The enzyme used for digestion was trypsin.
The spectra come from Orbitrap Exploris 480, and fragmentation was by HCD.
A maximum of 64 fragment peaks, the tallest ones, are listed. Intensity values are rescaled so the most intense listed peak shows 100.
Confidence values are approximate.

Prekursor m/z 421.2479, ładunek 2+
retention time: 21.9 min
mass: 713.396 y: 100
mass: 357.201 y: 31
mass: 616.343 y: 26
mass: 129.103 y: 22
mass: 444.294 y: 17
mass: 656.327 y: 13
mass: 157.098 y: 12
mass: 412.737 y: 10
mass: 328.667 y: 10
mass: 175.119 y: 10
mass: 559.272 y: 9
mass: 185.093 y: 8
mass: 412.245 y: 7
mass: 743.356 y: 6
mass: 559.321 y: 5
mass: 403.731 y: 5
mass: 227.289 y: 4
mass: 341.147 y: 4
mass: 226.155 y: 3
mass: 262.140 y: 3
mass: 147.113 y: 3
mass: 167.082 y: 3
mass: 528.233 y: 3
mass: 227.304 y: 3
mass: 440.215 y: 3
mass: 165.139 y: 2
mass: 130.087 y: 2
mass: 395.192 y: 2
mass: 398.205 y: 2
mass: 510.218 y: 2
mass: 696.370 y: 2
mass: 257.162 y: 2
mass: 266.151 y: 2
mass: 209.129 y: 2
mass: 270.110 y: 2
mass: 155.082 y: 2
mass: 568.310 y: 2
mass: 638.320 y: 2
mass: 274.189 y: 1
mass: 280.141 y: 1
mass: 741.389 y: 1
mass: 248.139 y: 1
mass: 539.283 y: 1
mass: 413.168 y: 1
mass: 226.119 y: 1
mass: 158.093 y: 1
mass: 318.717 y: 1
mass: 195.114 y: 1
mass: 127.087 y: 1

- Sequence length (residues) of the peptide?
  It contains 8 residues.

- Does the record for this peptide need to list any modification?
  No reportable modification.

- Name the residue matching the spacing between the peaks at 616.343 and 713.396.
  The difference is 97.053, which corresponds to proline (P), residue mass 97.053.

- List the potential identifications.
  KPGDVGLR
ID confidence: 0.99

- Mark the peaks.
  - 127.09: internal-PG-CO
- 129.10: internal-VG-CO
- 155.08: internal-PG
- 157.10: internal-VG
- 158.09: y1-NH3
- 175.12: y1
- 209.13: b2-NH3
- 226.16: b2
- 266.15: b3-NH3
- 270.11: internal-PGD
- 357.20: y7^2
- 398.21: b4
- 412.25: precursor-H2O^2
- 412.74: precursor-NH3^2
- 444.29: y4
- 539.28: internal-PGDVGL
- 559.32: y5
- 616.34: y6
- 696.37: y7-NH3
- 713.40: y7